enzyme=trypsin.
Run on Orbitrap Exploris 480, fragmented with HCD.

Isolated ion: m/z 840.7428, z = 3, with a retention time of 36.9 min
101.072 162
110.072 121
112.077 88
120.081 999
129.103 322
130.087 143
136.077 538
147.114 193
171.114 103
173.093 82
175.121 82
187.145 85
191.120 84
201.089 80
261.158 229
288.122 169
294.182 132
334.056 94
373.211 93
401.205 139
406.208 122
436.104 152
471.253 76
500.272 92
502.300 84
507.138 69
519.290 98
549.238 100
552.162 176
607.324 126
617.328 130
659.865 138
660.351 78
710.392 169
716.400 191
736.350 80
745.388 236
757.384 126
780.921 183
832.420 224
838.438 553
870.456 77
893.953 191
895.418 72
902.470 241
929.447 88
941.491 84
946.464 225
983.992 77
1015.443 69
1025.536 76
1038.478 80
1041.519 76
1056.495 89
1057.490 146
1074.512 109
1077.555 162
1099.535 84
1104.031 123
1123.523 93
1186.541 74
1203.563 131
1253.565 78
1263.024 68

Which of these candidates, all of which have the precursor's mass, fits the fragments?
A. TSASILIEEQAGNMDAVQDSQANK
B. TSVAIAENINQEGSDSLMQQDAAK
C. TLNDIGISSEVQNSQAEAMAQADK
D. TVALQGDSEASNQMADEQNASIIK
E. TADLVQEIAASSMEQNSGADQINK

Candidate E, TADLVQEIAASSMEQNSGADQINK. Matched b and y ions per candidate: 2 for A, 1 for B, 1 for C, 2 for D and 16 for E.

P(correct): 0.99
Matched peaks: 101.072 -> imm(Q), 129.103 -> y1-H2O, 130.087 -> y1-NH3, 147.114 -> y1, 173.093 -> b2, 261.158 -> y2, 288.122 -> b3, 373.211 -> a4, 401.205 -> b4, 500.272 -> b5, 502.300 -> y4, 617.328 -> y5, 745.388 -> y7, 757.384 -> b7, 832.420 -> y8, 870.456 -> b8, 929.447 -> y9-NH3, 941.491 -> b9, 946.464 -> y9, 1057.490 -> y10-NH3, 1074.512 -> y10, 1186.541 -> y11-NH3, 1203.563 -> y11